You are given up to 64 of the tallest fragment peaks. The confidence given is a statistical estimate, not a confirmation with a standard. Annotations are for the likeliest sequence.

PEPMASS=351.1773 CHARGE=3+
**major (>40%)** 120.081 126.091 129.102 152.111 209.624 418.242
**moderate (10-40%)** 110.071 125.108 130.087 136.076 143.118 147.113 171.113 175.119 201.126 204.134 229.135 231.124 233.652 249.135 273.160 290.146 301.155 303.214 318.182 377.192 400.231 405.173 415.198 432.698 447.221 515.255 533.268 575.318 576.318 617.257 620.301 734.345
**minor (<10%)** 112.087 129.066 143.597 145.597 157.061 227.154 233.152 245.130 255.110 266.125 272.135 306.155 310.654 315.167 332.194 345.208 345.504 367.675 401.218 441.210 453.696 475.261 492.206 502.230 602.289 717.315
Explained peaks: y1 +K 147.113; y2 +R 303.214; y2^2 152.111; y3 +D 418.242; y3^2 209.624; y4 +D 533.268; y5 +S 620.301; y5^2 310.654; y6 +N 734.345; y6^2 367.675; y7^2 +F 441.210; b1 +(+42.01)-K 171.113; b2 +F 318.182; y1-18 129.102; y1-17 130.087; y2-17^2 143.597; y3-18 400.231; y3-17 401.218; y4-18 515.255; y5-18 602.289; y6-17 717.315; y7-17^2 432.698; b2-17 301.155; b3-17 415.198; b4-17 502.230; b5-17 617.257; a1 143.118; prec-17^3 345.504; int. DR 272.135; imm R-17 112.087; imm F 120.081
Matches:
  (+42.01)-KFNSDDRK	90%
PTMs: acetylation on the N-terminus
Precursor mass error: +0.6 ppm
Matched intensity: 57%
Observed mass: 1050.510 Da

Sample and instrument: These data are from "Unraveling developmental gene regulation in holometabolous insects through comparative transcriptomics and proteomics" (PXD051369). Sample source (organism): Bombyx mori. Experimental condition: material: whole animal; time: egg, freshly laid (white); stage: egg. Proteolysis was carried out with trypsin. Note that the data were acquired on Orbitrap Exploris 480 with HCD fragmentation.